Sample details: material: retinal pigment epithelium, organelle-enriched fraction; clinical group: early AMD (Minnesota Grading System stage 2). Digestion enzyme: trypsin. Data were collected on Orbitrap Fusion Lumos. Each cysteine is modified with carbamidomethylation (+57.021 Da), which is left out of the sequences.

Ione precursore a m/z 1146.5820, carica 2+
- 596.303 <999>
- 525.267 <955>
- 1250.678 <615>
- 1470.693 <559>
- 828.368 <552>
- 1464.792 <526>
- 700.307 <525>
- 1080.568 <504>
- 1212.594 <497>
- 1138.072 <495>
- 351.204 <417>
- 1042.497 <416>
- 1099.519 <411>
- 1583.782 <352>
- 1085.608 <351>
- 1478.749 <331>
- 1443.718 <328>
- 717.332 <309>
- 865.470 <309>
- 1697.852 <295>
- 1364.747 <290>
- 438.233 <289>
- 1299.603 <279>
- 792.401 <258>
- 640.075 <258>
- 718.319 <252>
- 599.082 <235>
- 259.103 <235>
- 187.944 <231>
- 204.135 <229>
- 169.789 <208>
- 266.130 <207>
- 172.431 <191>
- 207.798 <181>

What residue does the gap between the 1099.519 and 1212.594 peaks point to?
It works out to 113.075, which fits leucine or isoleucine (L/I) (residue mass 113.084).

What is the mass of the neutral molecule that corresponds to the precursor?
In daltons, 2291.149, from (m/z − 1.00728) × 2.

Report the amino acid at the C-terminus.
Lysine [K].

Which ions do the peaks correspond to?
596.30: y6 | 525.27: y5 | 1250.68: y13 | 1470.69: b15 | 828.37: b8 | 1464.79: y15 | 700.31: b7 | 1080.57: y11 | 1212.59: b12 | 1138.07: precursor-NH3++ | 351.20: y3 | 1042.50: b10 | 1099.52: b11 | 1583.78: b16 | 865.47: y17++ | 438.23: y4 | 792.40: b16++ | 259.10: int(SGN) | 204.14: y2

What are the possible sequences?
DVYGGAHQTLGLSGNLIASSFGK [99%]